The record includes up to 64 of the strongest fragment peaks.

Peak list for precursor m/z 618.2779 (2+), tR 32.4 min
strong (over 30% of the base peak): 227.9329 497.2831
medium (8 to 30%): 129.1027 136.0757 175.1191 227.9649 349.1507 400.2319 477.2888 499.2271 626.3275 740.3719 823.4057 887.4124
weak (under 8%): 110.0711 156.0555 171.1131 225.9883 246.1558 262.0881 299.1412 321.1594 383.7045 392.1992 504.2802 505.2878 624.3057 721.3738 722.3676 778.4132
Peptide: YGQM(+15.99)NEPPGAR
Assignment confidence: 0.99
Calculated mass: 1234.5401 Da | Mass error: +1.0 ppm | Bond coverage: 7 of 10 | Neutral mass: 1234.541 Da | Termini: one end was not made by the enzyme | Order taken from the database: Y1-Q3, P8-G9
Matched peaks: 497.2831 -> y5; 136.0757 -> Y immonium; 740.3719 -> y7; 626.3275 -> y6; 400.2319 -> y4; 175.1191 -> y1; 887.4124 -> y8; 499.2271 -> y9-18^2+; 349.1507 -> b3; 823.4057 -> y8-64; 262.0881 -> int(M(+15.99)N); 321.1594 -> a3; 246.1558 -> y2; 722.3676 -> y7-18

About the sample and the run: Species in the dataset: Mus musculus and Heterocephalus glaber. Experimental condition: extract: in-gel tryptic digest. Cleaved with trypsin. Tandem mass spectra were obtained on Orbitrap Exploris 480 by means of HCD fragmentation.